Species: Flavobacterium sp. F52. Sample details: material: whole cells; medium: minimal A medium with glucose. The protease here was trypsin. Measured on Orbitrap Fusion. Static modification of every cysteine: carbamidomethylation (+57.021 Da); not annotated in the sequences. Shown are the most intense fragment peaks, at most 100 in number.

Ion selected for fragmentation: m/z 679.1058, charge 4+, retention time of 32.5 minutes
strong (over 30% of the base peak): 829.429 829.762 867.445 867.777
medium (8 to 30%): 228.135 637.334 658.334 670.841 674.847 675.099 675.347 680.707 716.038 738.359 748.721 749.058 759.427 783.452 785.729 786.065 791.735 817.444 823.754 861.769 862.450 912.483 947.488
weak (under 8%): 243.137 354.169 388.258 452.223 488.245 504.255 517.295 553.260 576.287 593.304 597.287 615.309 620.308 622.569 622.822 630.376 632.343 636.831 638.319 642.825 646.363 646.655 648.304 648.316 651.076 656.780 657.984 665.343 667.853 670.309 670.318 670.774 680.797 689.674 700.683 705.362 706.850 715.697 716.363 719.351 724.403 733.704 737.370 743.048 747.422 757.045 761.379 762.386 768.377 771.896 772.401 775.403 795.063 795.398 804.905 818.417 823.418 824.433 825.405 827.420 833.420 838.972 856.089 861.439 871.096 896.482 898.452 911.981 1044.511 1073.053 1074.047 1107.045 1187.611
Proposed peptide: INIEVNHATLAQHTFQHELEVAAK
P(correct): 0.99
Monoisotopic mass: 2712.3984 Da
Intensity explained: 51%
Bond coverage: 17 of 23
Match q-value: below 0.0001
Source protein: Xylose isomerase (xylA, A0A444VT62)
Residues: 270-293
Measured neutral mass: 2712.394 Da
Stretches of unproven order: N6-H7, A11-Q12, F15-Q16, V21-K24
Peaks accounted for: 228.135 b2+ | 388.258 y4+ | 488.245 b9-NH3++ | 504.255 y9-NH3++ | 517.295 y5+ | 630.376 y6+ | 636.831 y11++ | 674.847 p-NH3++++ | 675.099 p-NH3++++ iso1 | 675.347 p-NH3++++ iso2 | 705.362 y12++ | 715.697 y19+++ | 748.721 y20+++ | 749.058 y20+++ iso1 | 759.427 y7+ | 771.896 b14++ | 772.401 b14++ iso1 | 791.735 y21+++ | 804.905 y14++ | 829.429 y22+++ | 829.762 y22+++ iso1 | 861.439 y15++ | 867.445 y23+++ | 867.777 y23+++ iso1 | 896.482 y8+ | 911.981 y16++ | 912.483 y16++ iso1 | 947.488 y17++ | 1073.053 y19++